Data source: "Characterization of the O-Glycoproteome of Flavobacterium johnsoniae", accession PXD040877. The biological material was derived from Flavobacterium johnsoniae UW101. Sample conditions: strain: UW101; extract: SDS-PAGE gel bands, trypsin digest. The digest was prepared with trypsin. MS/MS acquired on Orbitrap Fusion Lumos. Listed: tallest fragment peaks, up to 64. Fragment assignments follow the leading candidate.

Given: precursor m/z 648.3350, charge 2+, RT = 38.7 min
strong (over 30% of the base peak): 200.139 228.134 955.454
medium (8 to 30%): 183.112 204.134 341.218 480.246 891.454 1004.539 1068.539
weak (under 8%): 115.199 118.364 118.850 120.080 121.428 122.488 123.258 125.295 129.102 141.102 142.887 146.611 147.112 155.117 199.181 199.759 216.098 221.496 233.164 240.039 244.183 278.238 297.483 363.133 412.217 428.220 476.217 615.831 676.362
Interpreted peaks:
y1+ +K 147.112
y2+ +G 204.134
y4+ +FE 480.246
y8+ 955.454
y9+ +I 1068.539
b2+ +NL 228.134
b3+ +I 341.218
y1-H2O+ 129.102
y6-CH4SO+ 676.362
y8-CH4SO+ 891.454
y9-CH4SO+ 1004.539
a2+ 200.139
internal SQ 216.098
internal SQM[Oxidation] 363.133
internal ISQM[Oxidation] 476.217
immonium F 120.080
Peptide: NLISQM[Oxidation]IFEGK - 99%
PTMs: oxidation on M6 | Monoisotopic mass: 1294.6591 Da | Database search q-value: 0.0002 | Protein match: GldB (gldB, A5FJ02) | Protein's organism: Flavobacterium johnsoniae | Measured neutral mass: 1294.655 Da